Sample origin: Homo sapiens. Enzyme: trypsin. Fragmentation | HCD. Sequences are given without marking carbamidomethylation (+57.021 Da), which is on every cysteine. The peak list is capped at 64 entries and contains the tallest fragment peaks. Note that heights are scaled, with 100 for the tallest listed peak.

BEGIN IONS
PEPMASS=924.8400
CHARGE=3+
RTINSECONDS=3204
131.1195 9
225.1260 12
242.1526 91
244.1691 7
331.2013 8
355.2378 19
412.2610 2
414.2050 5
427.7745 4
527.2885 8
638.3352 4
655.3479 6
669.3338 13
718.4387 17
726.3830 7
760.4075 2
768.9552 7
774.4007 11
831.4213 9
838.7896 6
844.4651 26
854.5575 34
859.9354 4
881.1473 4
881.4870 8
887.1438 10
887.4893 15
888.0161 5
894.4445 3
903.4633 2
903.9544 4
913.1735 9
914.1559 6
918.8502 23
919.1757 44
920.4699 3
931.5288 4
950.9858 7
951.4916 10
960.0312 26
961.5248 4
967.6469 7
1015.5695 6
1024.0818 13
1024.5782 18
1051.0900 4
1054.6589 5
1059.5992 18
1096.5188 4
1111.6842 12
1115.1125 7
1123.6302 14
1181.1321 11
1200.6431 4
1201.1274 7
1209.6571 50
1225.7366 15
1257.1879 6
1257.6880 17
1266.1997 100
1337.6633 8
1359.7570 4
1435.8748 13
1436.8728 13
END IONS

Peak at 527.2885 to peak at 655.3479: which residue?
Observed difference: 128.0594. Matching residue: glutamine (Q). Residue mass: 128.0586.

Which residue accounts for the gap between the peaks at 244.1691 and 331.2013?
The match is serine (S): gap 87.0322, residue mass 87.0320.

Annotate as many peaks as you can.
| m/z | ion |
|---|---|
| 225.1260 | b2-17 |
| 242.1526 | b2 |
| 244.1691 | y2 |
| 331.2013 | y3 |
| 355.2378 | b3 |
| 412.2610 | b4 |
| 414.2050 | QLGD internal |
| 427.7745 | y8(2+) |
| 527.2885 | b5 |
| 655.3479 | b6 |
| 669.3338 | b13(2+) |
| 718.4387 | y14(2+) |
| 726.3830 | b7 |
| 768.9552 | y15(2+) |
| 774.4007 | b15(2+) |
| 831.4213 | b16(2+) |
| 844.4651 | y25(3+) |
| 854.5575 | y8 |
| 859.9354 | b17(2+) |
| 887.1438 | y26(3+) |
| 888.0161 | y17(2+) |
| 894.4445 | b9-17 |
| 903.4633 | b18(2+) |
| 918.8502 | parent-18(3+) |
| 919.1757 | parent-17(3+) |
| 931.5288 | y18(2+) |
| 950.9858 | b19-18(2+) |
| 951.4916 | b19-17(2+) |
| 960.0312 | y19(2+) |
| 967.6469 | y9 |
| 1015.5695 | y20-17(2+) |
| 1024.0818 | y20(2+) |
| 1024.5782 | y20(2+)+i |
| 1051.0900 | y21-17(2+) |
| 1054.6589 | y10 |
| 1059.5992 | y21(2+) |
| 1111.6842 | y11 |
| 1115.1125 | y22-17(2+) |
| 1123.6302 | y22(2+) |
| 1181.1321 | y23(2+) |
| 1200.6431 | y24-18(2+) |
| 1201.1274 | y24-17(2+) |
| 1209.6571 | y24(2+) |
| 1225.7366 | y12 |
| 1257.1879 | y25-18(2+) |
| 1257.6880 | y25-17(2+) |
| 1266.1997 | y25(2+) |
| 1337.6633 | b13 |
| 1435.8748 | y14 |
| 1436.8728 | y14+i |

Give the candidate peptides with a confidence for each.
1) IQLGDQAQGSTHTPINGSLPSLLLSPK - 0.99